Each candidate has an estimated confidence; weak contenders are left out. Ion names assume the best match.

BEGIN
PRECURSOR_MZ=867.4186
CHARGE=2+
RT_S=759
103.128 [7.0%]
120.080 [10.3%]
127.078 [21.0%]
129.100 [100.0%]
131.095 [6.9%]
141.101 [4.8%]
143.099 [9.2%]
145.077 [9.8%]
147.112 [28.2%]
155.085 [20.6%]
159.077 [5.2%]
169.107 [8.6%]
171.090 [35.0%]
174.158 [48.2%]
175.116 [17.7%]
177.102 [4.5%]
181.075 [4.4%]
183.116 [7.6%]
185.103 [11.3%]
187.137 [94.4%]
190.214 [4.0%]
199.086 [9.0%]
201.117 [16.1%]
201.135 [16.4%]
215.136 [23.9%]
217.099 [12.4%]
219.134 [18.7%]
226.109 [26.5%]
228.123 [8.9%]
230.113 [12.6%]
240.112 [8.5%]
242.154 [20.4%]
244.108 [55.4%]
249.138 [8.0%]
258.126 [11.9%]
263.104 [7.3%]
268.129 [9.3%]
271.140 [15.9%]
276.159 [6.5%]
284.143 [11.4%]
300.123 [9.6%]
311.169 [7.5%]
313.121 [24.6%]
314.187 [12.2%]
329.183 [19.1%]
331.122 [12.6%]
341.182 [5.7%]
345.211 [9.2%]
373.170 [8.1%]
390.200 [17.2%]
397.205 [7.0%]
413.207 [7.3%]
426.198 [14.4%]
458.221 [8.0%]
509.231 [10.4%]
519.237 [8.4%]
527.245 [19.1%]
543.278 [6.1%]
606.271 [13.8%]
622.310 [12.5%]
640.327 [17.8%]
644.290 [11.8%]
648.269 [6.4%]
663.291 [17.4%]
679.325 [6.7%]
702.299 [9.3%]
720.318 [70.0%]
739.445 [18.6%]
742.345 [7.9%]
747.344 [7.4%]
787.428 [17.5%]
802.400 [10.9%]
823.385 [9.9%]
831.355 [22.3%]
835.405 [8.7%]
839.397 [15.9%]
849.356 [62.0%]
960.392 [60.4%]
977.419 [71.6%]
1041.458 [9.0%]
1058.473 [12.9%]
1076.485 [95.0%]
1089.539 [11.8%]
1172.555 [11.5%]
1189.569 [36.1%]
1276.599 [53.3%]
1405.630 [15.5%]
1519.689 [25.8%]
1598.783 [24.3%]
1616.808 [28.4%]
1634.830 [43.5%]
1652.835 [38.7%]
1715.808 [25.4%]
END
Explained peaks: y_1 (147.112); b_2 (215.136); y_2 (276.159); b_3-H2O (311.169); b_3 (329.183); internal NES (331.122); y_3-NH3 (373.170); y_3 (390.200); b_4 (458.221); y_4 (519.237); b_5-H2O (527.245); y_5 (606.271); b_6-H2O (640.327); y_6 (663.291); y_7-H2O (702.299); y_7 (720.318); y_8-H2O (831.355); y_8 (849.356); y_9-NH3 (960.392); y_9 (977.419); y_10-H2O (1058.473); y_10 (1076.485); y_11-NH3 (1172.555); y_11 (1189.569); y_12 (1276.599); y_13 (1405.630); y_14 (1519.689)
Peptide: TINESLVQEGGSENEK (confidence 0.90)
Molecular formula: C70H116N20O31
Calculated mass: 1732.8115 Da
Precursor mass error: +6.4 ppm
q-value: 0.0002
Peptide ends: one end was not made by the enzyme

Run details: Cleavage enzyme: trypsin.